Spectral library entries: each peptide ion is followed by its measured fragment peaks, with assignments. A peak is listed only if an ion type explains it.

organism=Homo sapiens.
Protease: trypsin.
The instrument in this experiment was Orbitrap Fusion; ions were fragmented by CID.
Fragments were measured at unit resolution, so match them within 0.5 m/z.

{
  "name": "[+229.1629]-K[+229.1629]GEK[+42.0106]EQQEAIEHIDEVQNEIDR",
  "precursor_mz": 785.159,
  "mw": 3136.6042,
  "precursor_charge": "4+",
  "peak_list": {"601.0": [72, "b6++"], "636.9": [894, "b12+++"], "646.2": [81, "y5"], "665.0": [230, "b7++"], "674.6": [331, "b13+++"], "684.6": [212, "y11++"], "713.1": [731, "b14+++"], "729.7": [330, "b8++"], "749.2": [150, "y12++"], "756.0": [498, "b15+++"], "774.1": [229, "y6"], "821.7": [401, "b10++"], "873.4": [108, "y7"], "886.3": [999, "b11++"], "954.8": [78, "b12++"], "988.8": [234, "b21+++"], "1002.5": [110, "y8"], "1003.6": [63, "y8 13C"], "1117.5": [391, "y9"], "1230.6": [124, "y10"], "1231.7": [75, "y10 13C"]}
}
Confidence: secure, 99%